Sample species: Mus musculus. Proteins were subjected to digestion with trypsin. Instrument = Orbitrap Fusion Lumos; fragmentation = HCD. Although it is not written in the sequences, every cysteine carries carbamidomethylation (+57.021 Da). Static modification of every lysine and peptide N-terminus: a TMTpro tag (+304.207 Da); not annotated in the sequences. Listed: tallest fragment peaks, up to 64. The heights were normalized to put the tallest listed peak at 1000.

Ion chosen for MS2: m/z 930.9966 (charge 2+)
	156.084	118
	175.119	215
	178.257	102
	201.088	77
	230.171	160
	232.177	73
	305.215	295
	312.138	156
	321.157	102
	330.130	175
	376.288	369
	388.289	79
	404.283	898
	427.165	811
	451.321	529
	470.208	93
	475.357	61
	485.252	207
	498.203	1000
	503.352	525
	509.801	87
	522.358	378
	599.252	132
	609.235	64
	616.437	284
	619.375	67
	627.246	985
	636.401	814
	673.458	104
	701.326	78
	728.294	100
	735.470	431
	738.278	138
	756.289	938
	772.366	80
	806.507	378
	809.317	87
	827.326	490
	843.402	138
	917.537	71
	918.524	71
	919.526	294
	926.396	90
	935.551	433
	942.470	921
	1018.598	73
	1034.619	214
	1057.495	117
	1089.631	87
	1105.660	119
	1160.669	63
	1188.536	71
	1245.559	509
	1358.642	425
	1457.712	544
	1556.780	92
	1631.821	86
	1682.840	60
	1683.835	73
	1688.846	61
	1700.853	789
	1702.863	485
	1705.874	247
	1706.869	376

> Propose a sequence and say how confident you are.
VVIGMDVAASEFYR, probability 0.99

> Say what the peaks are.
175.119 [y1 +R] | 485.252 [y3 +FY] | 701.326 [y5 +SE] | 772.366 [y6 +A] | 843.402 [y7 +A] | 942.470 [y8 +V] | 1057.495 [y9 +D] | 1188.536 [y10 +M] | 1245.559 [y11 +G] | 1358.642 [y12 +I] | 1457.712 [y13 +V] | 404.283 [b1 +V] | 503.352 [b2 +V] | 616.437 [b3 +I] | 673.458 [b4 +G] | 919.526 [b6 +MD] | 1018.598 [b7 +V] | 1089.631 [b8 +A] | 1160.669 [b9 +A] | 321.157 [y2-NH3] | 376.288 [a1] | 475.357 [a2] | 305.215 [intact tag]